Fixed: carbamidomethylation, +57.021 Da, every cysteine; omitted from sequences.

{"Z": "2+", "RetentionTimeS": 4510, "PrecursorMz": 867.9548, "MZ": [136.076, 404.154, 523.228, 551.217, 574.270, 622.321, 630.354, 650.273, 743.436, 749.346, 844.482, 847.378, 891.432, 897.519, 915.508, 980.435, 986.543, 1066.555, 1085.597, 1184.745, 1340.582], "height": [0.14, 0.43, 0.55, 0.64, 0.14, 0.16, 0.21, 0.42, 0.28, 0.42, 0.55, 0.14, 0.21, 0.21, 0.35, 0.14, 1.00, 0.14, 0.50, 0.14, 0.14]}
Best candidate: [-17.0265]-QEYFVVAATLQDVIR (prob. 0.99)
Modifications: cyclisation to pyroglutamate on the N-terminus; Formula: C80H123N19O24; Mass error: -2.2 ppm; Backbone bonds with an ion: 7 of 14; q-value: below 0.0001; Protein's organism: Mus musculus; Measured neutral mass: 1733.895 Da; Order not shown by the fragments: Q1-F4, Q11-R15
Peak annotations: 986.543 y9, 551.217 b4, 844.482 y7, 749.346 b6, 650.273 b5, 915.508 y8, 743.436 y6, 891.432 b8, 897.519 y8-H2O, 630.354 y5, 136.076 imm. Y

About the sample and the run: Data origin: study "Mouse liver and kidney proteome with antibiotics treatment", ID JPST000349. Taxonomy: Mus musculus. Liver and kidney membrane fractions (crude and plasma membrane), digested and analysed on a TripleTOF 5600 in information-dependent acquisition mode. Protein digestion was performed with trypsin. Note that the instrument was TripleTOF 5600.